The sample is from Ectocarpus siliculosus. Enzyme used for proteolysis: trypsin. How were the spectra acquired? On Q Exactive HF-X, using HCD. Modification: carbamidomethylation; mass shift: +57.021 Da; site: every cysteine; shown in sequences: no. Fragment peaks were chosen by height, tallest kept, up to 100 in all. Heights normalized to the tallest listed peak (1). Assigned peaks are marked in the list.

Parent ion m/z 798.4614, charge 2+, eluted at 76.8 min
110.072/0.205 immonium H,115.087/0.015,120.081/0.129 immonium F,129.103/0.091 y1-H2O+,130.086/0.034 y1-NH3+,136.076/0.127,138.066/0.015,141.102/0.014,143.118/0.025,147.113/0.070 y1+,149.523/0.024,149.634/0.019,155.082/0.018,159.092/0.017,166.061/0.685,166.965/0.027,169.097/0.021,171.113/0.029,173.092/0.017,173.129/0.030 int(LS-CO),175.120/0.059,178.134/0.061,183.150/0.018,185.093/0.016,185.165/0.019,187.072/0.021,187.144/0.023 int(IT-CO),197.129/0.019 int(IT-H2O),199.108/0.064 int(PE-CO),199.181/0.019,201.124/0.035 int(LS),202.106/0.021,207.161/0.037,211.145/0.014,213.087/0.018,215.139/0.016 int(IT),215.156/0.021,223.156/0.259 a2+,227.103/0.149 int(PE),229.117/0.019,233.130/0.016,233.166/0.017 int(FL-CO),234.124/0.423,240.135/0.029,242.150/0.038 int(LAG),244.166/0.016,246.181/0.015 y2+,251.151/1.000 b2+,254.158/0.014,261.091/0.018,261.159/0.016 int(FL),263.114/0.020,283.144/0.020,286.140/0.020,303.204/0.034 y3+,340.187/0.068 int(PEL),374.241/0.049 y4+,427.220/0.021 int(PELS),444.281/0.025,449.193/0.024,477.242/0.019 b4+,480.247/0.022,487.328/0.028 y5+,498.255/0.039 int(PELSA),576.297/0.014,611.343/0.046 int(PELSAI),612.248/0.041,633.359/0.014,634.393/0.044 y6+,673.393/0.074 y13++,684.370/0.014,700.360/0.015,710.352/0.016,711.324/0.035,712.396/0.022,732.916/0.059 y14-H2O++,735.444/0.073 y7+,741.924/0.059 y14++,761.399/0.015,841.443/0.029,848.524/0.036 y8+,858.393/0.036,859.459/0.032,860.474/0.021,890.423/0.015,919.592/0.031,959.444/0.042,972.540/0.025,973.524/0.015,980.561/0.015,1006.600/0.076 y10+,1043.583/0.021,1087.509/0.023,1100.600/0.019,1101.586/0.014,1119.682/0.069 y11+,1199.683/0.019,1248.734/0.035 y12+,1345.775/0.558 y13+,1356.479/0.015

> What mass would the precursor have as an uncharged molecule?
1594.908 Da. Working: subtract the proton mass 1.00728 from the m/z, then multiply by 2.

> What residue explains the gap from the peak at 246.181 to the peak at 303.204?
With a residue mass of 57.021, glycine (G) matches the gap of 57.023.

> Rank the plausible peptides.
1. IHPELSAITFLAGVK - high